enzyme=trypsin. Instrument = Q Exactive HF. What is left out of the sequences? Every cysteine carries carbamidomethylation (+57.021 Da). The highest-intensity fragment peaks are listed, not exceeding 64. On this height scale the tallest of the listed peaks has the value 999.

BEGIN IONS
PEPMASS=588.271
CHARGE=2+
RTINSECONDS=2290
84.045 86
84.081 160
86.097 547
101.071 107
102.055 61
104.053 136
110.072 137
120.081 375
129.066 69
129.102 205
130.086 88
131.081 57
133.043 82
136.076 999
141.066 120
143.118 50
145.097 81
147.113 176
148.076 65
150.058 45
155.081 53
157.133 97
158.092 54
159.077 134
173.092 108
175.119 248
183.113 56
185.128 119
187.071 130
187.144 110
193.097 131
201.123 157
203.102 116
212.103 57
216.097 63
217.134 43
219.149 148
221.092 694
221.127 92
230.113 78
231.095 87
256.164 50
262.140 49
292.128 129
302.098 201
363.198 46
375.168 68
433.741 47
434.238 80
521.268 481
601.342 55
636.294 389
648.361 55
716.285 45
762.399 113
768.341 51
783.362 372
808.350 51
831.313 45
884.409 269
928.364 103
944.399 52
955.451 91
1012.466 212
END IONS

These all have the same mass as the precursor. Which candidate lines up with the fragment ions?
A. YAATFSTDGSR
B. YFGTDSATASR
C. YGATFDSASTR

Pick C, YGATFDSASTR.

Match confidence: 0.99
Labelled peaks: {"101.071": "internal GA-28", "120.081": "immonium F", "129.066": "internal GA", "131.081": "internal SA-28", "136.076": "immonium Y", "141.066": "internal SA-18", "145.097": "internal AT-28", "155.081": "internal AT-18", "158.092": "y1-17", "159.077": "internal SA", "173.092": "internal AT", "175.119": "y1", "193.097": "a2", "212.103": "internal GAT-18", "221.092": "b2", "230.113": "internal GAT", "292.128": "b3", "363.198": "y3", "375.168": "b4-18", "434.238": "y4", "521.268": "y5", "636.294": "y6", "783.362": "y7", "884.409": "y8", "955.451": "y9", "1012.466": "y10"}